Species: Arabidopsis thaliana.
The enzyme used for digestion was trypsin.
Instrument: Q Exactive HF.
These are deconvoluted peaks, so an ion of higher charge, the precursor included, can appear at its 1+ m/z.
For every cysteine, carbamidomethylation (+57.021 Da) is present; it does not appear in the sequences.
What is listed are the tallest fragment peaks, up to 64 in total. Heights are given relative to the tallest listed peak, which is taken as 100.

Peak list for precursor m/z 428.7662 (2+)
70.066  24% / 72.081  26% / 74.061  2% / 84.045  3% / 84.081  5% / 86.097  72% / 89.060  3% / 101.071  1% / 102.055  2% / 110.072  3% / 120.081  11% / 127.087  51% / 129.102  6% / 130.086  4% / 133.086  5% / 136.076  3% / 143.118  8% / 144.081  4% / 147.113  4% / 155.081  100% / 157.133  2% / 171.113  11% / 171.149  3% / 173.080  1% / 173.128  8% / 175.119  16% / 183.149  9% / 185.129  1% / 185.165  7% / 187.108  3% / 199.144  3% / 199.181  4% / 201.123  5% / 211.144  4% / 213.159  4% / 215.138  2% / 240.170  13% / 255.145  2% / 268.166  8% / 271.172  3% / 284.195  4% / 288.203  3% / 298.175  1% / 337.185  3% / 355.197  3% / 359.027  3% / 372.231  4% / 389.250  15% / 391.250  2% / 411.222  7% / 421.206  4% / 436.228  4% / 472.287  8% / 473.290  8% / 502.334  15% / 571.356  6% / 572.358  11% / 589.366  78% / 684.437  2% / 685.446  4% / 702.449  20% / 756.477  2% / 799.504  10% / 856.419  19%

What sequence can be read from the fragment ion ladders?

Precursor (2+) at m/z 428.7662: neutral mass 855.518 Da.

y series | from C-terminus | start H2O + H+ (19.018):
y1 175.119: +156.101 = R
y2 288.203: +113.084 = L/I
y3 389.250: +101.047 = T
y4 502.334: +113.084 = L/I
y5 589.366: +87.032 = S
y6 702.449: +113.083 = L/I
y7 799.504: +97.055 = P
Last y ion to MH+: 57.02 = G

b ladder from the N-terminus, baseline proton = 1.007:
b2 155.081: +154.074 = a gap that could be G + P
b3 268.166: +113.085 = L/I
b4 355.197: +87.031 = S

matched_peptide = GPISITLR; calculated_mass = 855.518 Da. Telling L from I takes more than these masses.

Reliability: 0.99
Peak assignments: 175.119 is y1 | 288.203 is y2 | 389.250 is y3 | 502.334 is y4 | 589.366 is y5 | 702.449 is y6 | 799.504 is y7 | 155.081 is b2 | 268.166 is b3 | 355.197 is b4 | 271.172 is y2-NH3 | 571.356 is y5-H2O | 684.437 is y6-H2O | 391.250 is y7-H2O 2+ | 337.185 is b4-H2O | 127.087 is a2 | 240.170 is a3 | 173.128 is int(IS-CO) | 183.149 is int(PI-CO) | 201.123 is int(IS) | 211.144 is int(PI) | 215.138 is int(IT) | 298.175 is int(PIS) | 70.066 is Imm-P | 74.061 is Imm-T | 86.097 is Imm-L/I